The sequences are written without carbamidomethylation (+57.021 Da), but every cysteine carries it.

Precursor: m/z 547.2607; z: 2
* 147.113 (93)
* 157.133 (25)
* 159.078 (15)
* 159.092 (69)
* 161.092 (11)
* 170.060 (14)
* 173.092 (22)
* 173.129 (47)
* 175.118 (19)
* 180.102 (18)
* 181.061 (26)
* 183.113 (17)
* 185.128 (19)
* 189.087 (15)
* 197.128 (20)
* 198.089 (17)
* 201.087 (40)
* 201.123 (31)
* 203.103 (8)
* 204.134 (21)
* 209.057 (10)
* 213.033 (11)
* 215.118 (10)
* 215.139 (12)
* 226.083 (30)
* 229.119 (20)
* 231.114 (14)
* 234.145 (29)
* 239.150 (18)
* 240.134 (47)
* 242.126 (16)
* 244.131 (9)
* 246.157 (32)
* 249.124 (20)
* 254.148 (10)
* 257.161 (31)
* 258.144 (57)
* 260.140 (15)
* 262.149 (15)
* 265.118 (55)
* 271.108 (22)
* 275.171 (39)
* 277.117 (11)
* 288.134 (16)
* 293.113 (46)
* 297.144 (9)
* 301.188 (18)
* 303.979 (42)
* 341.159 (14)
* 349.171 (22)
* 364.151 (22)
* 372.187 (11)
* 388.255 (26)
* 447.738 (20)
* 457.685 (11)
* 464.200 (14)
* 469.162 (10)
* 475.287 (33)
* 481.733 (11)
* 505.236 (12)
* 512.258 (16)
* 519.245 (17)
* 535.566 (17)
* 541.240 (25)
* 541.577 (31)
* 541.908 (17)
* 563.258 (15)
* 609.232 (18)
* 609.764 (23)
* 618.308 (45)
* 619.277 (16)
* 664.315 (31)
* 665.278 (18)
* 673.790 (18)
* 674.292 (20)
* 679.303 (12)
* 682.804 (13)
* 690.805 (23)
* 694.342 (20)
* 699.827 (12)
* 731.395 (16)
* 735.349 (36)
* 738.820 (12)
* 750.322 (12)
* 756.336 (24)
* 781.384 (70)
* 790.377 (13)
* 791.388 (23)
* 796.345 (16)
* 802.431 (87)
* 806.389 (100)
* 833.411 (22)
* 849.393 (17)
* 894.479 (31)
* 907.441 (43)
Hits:
#1 WTAATVDDSK 0.99
Mods: none | Calculated monoisotopic mass: 1092.5088 Da | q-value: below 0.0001 | Organism: Bos taurus | Measured neutral mass: 1092.507 Da | Residues whose order the peaks leave open: T5-V6
Matched peaks: 147.113 -> y1, 159.092 -> W immonium, 234.145 -> y2, 244.131 -> TAA internal, 260.140 -> a2, 288.134 -> b2, 341.159 -> b3-H2O, 349.171 -> y3, 464.200 -> y4, 664.315 -> y6, 735.349 -> y7, 806.389 -> y8, 907.441 -> y9

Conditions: Sample source (organism): Bos taurus. Sample conditions: material: testes parenchyma. The digest was prepared with trypsin. Setup: Q Exactive, HCD.